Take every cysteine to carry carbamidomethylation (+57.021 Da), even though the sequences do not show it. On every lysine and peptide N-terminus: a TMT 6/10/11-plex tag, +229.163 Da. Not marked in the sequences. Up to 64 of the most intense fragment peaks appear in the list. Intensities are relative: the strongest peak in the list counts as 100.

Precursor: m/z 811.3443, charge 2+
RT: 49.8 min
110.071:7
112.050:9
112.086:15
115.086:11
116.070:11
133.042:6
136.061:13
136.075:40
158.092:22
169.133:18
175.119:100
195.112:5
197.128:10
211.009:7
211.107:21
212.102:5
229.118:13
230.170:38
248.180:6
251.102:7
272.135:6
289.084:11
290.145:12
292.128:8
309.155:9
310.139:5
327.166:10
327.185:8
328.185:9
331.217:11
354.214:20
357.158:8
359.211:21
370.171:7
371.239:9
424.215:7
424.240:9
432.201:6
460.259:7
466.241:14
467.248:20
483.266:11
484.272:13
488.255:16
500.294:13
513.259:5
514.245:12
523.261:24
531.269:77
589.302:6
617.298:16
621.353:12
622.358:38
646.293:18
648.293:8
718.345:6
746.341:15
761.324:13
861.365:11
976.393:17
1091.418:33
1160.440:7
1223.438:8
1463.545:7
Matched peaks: 175.119 [y1 +R], 371.239 [y3 +PV], 531.269 [y4 +C], 646.293 [y5 +D], 761.324 [y6 +D], 359.211 [b1 +E], 488.255 [b2 +E], 617.298 [b3 +E], 746.341 [b4 +E], 861.365 [b5 +D], 976.393 [b6 +D], 1091.418 [b7 +D], 158.092 [y1-NH3], 354.214 [y3-NH3], 513.259 [y4-H2O], 514.245 [y4-NH3], 331.217 [a1], 460.259 [a2], 589.302 [a3], 718.345 [a4], 169.133 [int(PV-CO)], 197.128 [int(PV)], 357.158 [int(CPV)], 112.086 [immonium R-NH3], 133.042 [immonium C(cam)], 230.170 [cleaved tag]
Plausible peptides:
#1 EEEEDDDCPVR	0.99
Chemical formula: C61[13C]4H101N16[15N]O29S
Calculated monoisotopic mass: 1620.6776 Da
Matched intensity: 55%
Bond coverage: 9 of 10
Organism: Homo sapiens
Neutral mass: 1620.674 Da

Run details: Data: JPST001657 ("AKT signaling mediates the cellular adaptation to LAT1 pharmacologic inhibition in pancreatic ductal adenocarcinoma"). The biological material was derived from Homo sapiens. Sample details: strain: MIA PaCa-2; material: cells. Protein cleavage by trypsin. Measurements were performed with Q Exactive as the instrument.